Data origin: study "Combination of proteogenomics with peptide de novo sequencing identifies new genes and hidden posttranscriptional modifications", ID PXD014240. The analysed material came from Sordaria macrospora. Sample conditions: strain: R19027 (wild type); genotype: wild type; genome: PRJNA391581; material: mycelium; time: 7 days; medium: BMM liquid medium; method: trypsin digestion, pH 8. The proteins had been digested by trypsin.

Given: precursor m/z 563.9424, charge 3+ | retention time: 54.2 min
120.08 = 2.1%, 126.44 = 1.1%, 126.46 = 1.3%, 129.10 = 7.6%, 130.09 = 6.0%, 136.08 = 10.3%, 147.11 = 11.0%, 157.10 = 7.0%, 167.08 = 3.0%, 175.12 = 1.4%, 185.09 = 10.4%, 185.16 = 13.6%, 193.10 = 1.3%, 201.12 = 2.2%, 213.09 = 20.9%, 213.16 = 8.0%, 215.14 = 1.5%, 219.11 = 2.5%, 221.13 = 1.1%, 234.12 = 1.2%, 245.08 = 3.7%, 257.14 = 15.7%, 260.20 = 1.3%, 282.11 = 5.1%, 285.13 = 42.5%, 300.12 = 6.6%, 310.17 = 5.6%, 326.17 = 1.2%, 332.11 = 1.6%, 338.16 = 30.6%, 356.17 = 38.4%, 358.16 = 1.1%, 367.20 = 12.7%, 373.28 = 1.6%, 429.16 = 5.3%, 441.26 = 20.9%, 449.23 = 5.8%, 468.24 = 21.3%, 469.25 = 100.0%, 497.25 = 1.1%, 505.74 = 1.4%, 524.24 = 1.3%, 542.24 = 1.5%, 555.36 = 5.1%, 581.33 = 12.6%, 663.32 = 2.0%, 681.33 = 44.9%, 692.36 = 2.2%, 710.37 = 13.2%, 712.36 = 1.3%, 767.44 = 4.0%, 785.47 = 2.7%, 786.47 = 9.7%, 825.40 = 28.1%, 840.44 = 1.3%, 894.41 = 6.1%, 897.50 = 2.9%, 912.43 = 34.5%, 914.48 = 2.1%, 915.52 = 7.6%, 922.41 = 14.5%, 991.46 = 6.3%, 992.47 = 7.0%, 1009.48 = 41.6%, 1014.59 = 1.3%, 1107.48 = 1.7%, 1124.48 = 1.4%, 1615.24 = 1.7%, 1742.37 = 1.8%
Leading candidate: HFAIPDPSDEITGYK - 0.99
Chemical formula: C77H112N18O25 | Mass error: +0.5 ppm | Share of listed intensity explained: 83% | Protein match: Meiotic recombination protein DMC1 (SMACR_09033, A0A8S8ZZS4) | Taxon: Sordaria macrospora | Measured neutral mass: 1688.805 Da | Order not fixed by the main ion series: H1-F2, P5-D6
What each peak is: imm. F = 120.08; y1-H2O = 129.10; y1-NH3 = 130.09; imm. Y = 136.08; y1 = 147.11; PS-CO internal = 157.10; PS-H2O internal = 167.08; PS internal = 185.09; PD internal = 213.09; IT internal = 215.14; FA internal = 219.11; DE internal = 245.08; a2 = 257.14; DPS-H2O internal = 282.11; b2 = 285.13; DPS internal = 300.12; y2 = 310.17; SDE internal = 332.11; b3-H2O = 338.16; b3 = 356.17; DEI internal = 358.16; y3 = 367.20; PSDE internal = 429.16; a4 = 441.26; y4 = 468.24; b4 = 469.25; PSDEI internal = 542.24; y5 = 581.33; b6-H2O = 663.32; b6 = 681.33; y6-H2O = 692.36; y6 = 710.37; y7 = 825.40; y8-H2O = 894.41; y8 = 912.43; y9 = 1009.48; y10-NH3 = 1107.48